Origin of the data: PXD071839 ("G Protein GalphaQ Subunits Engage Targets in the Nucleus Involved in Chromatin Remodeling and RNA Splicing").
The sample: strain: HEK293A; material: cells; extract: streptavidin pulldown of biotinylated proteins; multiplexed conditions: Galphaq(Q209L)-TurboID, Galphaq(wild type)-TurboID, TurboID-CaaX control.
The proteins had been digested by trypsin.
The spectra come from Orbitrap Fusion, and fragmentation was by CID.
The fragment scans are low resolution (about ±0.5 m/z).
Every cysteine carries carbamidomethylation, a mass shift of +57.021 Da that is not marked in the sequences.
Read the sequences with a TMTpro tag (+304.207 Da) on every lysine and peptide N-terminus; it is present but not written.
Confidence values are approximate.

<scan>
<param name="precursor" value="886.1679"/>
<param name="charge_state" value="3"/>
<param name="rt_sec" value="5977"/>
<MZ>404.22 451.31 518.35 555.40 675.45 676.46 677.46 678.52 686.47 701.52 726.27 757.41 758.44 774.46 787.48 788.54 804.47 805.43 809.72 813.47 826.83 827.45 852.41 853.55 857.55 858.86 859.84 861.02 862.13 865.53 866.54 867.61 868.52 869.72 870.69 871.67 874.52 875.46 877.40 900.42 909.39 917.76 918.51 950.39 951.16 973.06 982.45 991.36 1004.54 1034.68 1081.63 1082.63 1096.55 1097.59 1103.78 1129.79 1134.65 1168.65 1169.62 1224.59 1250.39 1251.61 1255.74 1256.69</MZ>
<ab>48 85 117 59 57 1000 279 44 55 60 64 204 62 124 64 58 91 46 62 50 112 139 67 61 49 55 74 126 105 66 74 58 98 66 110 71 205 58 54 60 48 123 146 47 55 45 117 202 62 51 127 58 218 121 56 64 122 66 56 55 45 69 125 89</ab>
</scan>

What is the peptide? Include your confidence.
* VNPAAQPVSSPAQTSLQPGAK (99%)

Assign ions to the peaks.
451.31 y1, 676.46 y4, 804.47 y5, 1004.54 y7, 701.52 y11²⁺, 404.22 b1, 518.35 b2, 686.47 b4, 757.41 b5, 1081.63 b8, 1168.65 b9, 1255.74 b10, 827.45 b14²⁺, 870.69 b15²⁺, 991.36 b17²⁺, 1103.78 b20²⁺, 787.48 y5-NH3, 868.52 b6-NH3, 857.55 a6, 677.46 y4 13C, 758.44 b5 13C, 805.43 y5 13C, 869.72 b6-NH3 13C, 1082.63 b8 13C, 1169.62 b9 13C, 1256.69 b10 13C

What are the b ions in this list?
b1, b2, b4, b5, b8, b9, b10, b14, b15, b17 and b20.

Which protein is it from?
Neuron navigator 2 (NAV2, Q8IVL1), residues 1293 to 1313.

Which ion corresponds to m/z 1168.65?
Peak m/z 1168.65 -> b9: the first 9 residues (VNPAAQPVS), charge 1+.

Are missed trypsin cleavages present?
No missed sites.